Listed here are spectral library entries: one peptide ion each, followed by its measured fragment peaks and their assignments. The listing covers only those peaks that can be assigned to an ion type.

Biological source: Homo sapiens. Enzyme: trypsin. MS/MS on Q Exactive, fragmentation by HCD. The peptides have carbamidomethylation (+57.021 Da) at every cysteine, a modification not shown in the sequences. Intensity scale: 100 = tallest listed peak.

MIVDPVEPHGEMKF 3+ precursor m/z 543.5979
mz: 120.081; h: 13; ann: immonium F
mz: 166.086; h: 3; ann: y1
mz: 169.133; h: 15; ann: internal PV-CO
mz: 185.092; h: 3; ann: internal DP-CO
mz: 185.165; h: 5; ann: internal IV-CO
mz: 187.108; h: 6; ann: internal VD-CO
mz: 197.128; h: 11; ann: internal PV
mz: 213.087; h: 4; ann: internal DP
mz: 213.159; h: 3; ann: internal IV
mz: 215.103; h: 5; ann: internal VD
mz: 217.137; h: 100; ann: a2
mz: 245.132; h: 27; ann: b2
mz: 260.143; h: 3; ann: internal MK
mz: 294.181; h: 5; ann: y2
mz: 312.155; h: 7; ann: internal VDP
mz: 326.171; h: 13; ann: internal PVE
mz: 328.186; h: 2; ann: internal IVD
mz: 344.200; h: 2; ann: b3
mz: 374.676; h: 2; ann: y6^2
mz: 411.225; h: 2; ann: internal VDPV
mz: 414.196; h: 1; ann: y7-H2O^2
mz: 421.180; h: 2; ann: internal EPHG
mz: 423.201; h: 4; ann: y7^2
mz: 425.221; h: 3; ann: y3
mz: 441.197; h: 5; ann: internal DPVE
mz: 459.225; h: 1; ann: b4
mz: 478.718; h: 3; ann: y8-H2O^2
mz: 487.725; h: 2; ann: y8^2
mz: 537.260; h: 1; ann: y9^2
mz: 552.225; h: 3; ann: internal PHGEM
mz: 560.284; h: 2; ann: internal PVEPH
mz: 576.778; h: 2; ann: y10-H2O^2
mz: 585.784; h: 47; ann: y10^2
mz: 611.285; h: 5; ann: y5
mz: 634.288; h: 1; ann: y11-H2O^2
mz: 643.298; h: 9; ann: y11^2
mz: 680.316; h: 4; ann: internal PHGEMK
mz: 692.826; h: 3; ann: y12^2
mz: 748.345; h: 4; ann: y6
mz: 827.383; h: 2; ann: y7-H2O
mz: 845.396; h: 29; ann: y7
mz: 956.433; h: 4; ann: y8-H2O
mz: 957.417; h: 3; ann: y8-NH3
mz: 974.439; h: 11; ann: y8
mz: 1073.510; h: 5; ann: y9
mz: 1170.564; h: 11; ann: y10
mz: 1285.595; h: 3; ann: y11
Estimated probability: 99%

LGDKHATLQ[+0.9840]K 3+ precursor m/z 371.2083
mz: 84.081; h: 19; ann: immonium K-NH3
mz: 86.097; h: 100; ann: immonium L/I
mz: 101.108; h: 2; ann: immonium K
mz: 110.071; h: 4; ann: immonium H
mz: 129.102; h: 34; ann: y1-H2O
mz: 130.086; h: 12; ann: y1-NH3
mz: 143.118; h: 2; ann: a2
mz: 147.113; h: 17; ann: y1
mz: 171.113; h: 3; ann: b2
mz: 244.129; h: 2; ann: internal DK
mz: 258.144; h: 5; ann: a3
mz: 267.145; h: 2; ann: b5-H2O^2
mz: 276.154; h: 5; ann: y2
mz: 311.666; h: 1; ann: b6^2
mz: 349.695; h: 5; ann: y6^2
mz: 353.187; h: 3; ann: b7-H2O^2
mz: 362.192; h: 3; ann: b7^2
mz: 365.206; h: 3; ann: p-H2O^3
mz: 389.240; h: 3; ann: y3
mz: 404.737; h: 3; ann: y7-H2O^2
mz: 405.231; h: 2; ann: y7-NH3^2
mz: 413.742; h: 8; ann: y7^2
mz: 418.735; h: 1; ann: b8^2
mz: 438.209; h: 2; ann: internal GDKH
mz: 471.257; h: 3; ann: y8^2
mz: 490.286; h: 6; ann: y4
mz: 490.762; h: 9; ann: y9-H2O^2
mz: 499.767; h: 49; ann: y9^2
mz: 533.285; h: 2; ann: b5-H2O
mz: 561.322; h: 8; ann: y5
mz: 680.373; h: 3; ann: y6-H2O
mz: 698.382; h: 12; ann: y6
mz: 705.364; h: 2; ann: b7-H2O
mz: 723.376; h: 4; ann: b7
Estimated probability: 99%

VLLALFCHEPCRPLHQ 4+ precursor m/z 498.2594
mz: 147.076; h: 28; ann: y1
mz: 157.133; h: 37; ann: internal LA-CO
mz: 185.129; h: 40; ann: internal LA
mz: 185.165; h: 100; ann: a2
mz: 199.180; h: 27; ann: internal LL-CO
mz: 213.160; h: 41; ann: b2
mz: 227.175; h: 17; ann: internal LL
mz: 233.165; h: 6; ann: internal LF-CO
mz: 261.160; h: 2; ann: internal LF
mz: 267.108; h: 7; ann: y2-NH3
mz: 284.135; h: 9; ann: y2
mz: 298.212; h: 14; ann: internal LLA
mz: 308.105; h: 2; ann: internal FC
mz: 326.243; h: 4; ann: b3
mz: 332.197; h: 1; ann: internal ALF
mz: 427.139; h: 6; ann: internal CHE
mz: 445.161; h: 2; ann: internal FCH
mz: 454.233; h: 10; ann: y7^2
mz: 509.748; h: 4; ann: y8-H2O^2
mz: 510.243; h: 2; ann: y8-NH3^2
mz: 531.917; h: 21; ann: y12^3
mz: 555.598; h: 28; ann: y13^3
mz: 574.207; h: 7; ann: internal FCHE
mz: 587.282; h: 22; ann: y9^2
mz: 593.292; h: 33; ann: y14^3
mz: 630.982; h: 6; ann: y15^3
mz: 658.783; h: 4; ann: y10-NH3^2
mz: 659.287; h: 4; ann: y10-NH3^2 isotope
mz: 667.296; h: 25; ann: y10^2
mz: 667.796; h: 26; ann: y10^2 isotope
mz: 732.315; h: 5; ann: y11-NH3^2
mz: 740.830; h: 43; ann: y11^2
mz: 788.856; h: 2; ann: y12-NH3^2
mz: 797.372; h: 49; ann: y12^2
mz: 823.883; h: 1; ann: y13-H2O^2
mz: 824.385; h: 7; ann: y13-NH3^2
mz: 832.891; h: 44; ann: y13^2
mz: 889.431; h: 5; ann: y14^2
mz: 890.434; h: 8; ann: y7-NH3
mz: 907.455; h: 42; ann: y7
mz: 1036.500; h: 10; ann: y8
mz: 1173.548; h: 5; ann: y9
mz: 1333.580; h: 1; ann: y10
Estimated probability: 99%

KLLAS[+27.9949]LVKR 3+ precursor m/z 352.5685
mz: 84.081; h: 100; ann: immonium K-NH3
mz: 86.097; h: 72; ann: immonium L/I
mz: 101.108; h: 3; ann: a1
mz: 112.087; h: 2; ann: immonium R-NH3
mz: 158.092; h: 5; ann: y1-NH3
mz: 175.119; h: 12; ann: y1
mz: 201.645; h: 3; ann: y3^2
mz: 225.159; h: 4; ann: b2-NH3
mz: 242.186; h: 1; ann: b2
mz: 258.188; h: 2; ann: y4^2
mz: 286.186; h: 1; ann: y2-NH3
mz: 303.213; h: 17; ann: y2
mz: 306.695; h: 3; ann: y5-H2O^2
mz: 315.699; h: 2; ann: y5^2
mz: 338.244; h: 2; ann: b3-NH3
mz: 346.893; h: 34; ann: p-NH3^3
mz: 355.270; h: 1; ann: b3
mz: 402.282; h: 15; ann: y3
mz: 407.760; h: 28; ann: y7^2
mz: 409.280; h: 1; ann: b4-NH3
mz: 426.306; h: 1; ann: b4
mz: 464.302; h: 20; ann: y8^2
mz: 515.365; h: 3; ann: y4
mz: 541.334; h: 1; ann: b5
mz: 612.382; h: 1; ann: y5-H2O
mz: 630.392; h: 16; ann: y5
mz: 654.416; h: 2; ann: b6
mz: 701.429; h: 32; ann: y6
mz: 814.512; h: 5; ann: y7
Estimated probability: 90%